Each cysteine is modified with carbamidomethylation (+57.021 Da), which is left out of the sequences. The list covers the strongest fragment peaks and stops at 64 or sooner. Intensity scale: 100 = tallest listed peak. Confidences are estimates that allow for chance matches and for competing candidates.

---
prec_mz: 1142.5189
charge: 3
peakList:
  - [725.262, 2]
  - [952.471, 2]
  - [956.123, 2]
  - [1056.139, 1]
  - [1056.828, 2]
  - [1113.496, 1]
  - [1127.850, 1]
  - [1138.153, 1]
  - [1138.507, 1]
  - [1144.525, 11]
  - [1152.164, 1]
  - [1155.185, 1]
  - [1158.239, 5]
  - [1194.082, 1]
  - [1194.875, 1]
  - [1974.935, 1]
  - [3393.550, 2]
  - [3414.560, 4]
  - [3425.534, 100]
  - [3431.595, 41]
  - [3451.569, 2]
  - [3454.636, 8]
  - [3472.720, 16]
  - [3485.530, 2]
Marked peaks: 1974.935 -> y16, 1144.525 -> y19^2+, 1194.082 -> y20^2+, 725.262 -> b5, 3425.534 -> precursor
Candidate: MEWN[+0.9840]YDAQVNAQQWADKCTFSHSPIELR
Confidence in the match: 0.50
Competing matches: something else 0.50
Precursor neutral mass: 3424.535 Da

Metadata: Sample source (organism): Mus musculus. Proteolysis was carried out with trypsin. The instrument in this experiment was timsTOF Pro. These are deconvoluted peaks, so an ion of higher charge, the precursor included, can appear at its 1+ m/z.